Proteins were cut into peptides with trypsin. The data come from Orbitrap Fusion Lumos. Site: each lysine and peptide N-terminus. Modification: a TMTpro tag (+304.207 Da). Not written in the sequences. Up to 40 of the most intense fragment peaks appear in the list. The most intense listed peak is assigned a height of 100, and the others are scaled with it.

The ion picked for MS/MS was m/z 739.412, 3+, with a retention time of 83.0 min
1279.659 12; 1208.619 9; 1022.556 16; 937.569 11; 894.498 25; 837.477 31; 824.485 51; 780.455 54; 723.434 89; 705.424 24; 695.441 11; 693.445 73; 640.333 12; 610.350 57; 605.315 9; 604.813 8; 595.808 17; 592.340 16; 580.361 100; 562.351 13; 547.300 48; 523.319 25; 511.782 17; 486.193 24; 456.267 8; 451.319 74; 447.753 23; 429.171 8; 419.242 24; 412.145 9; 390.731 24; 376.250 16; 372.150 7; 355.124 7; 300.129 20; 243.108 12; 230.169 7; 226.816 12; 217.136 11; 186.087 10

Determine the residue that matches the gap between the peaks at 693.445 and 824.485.
Difference 131.040, in line with methionine (M) (residue mass 131.040).

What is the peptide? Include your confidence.
AFSIGGGQADALMLEK
Assignment confidence: 99%

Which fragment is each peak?
451.32: y1; 580.36: y2; 693.45: y3; 824.49: y4; 937.57: y5; 376.25: b1; 523.32: b2; 610.35: b3; 723.43: b4; 780.46: b5; 837.48: b6; 894.50: b7; 1022.56: b8; 1208.62: b10; 1279.66: b11; 562.35: y2-H2O; 592.34: b3-H2O; 705.42: b4-H2O; 695.44: a4; 186.09: int. GQ; 243.11: int. GGQ; 300.13: int. GGGQ; 372.15: int. GQAD

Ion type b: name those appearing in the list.
b1, b2, b3, b4, b5, b6, b7, b8, b10 and b11.

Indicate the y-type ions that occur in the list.
y1, y2, y3, y4 and y5.

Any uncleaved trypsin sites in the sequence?
Missed cleavages: none.

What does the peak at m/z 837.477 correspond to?
m/z 837.477 is labelled b6, which refers to the first 6 residues (AFSIGG), charge 1+.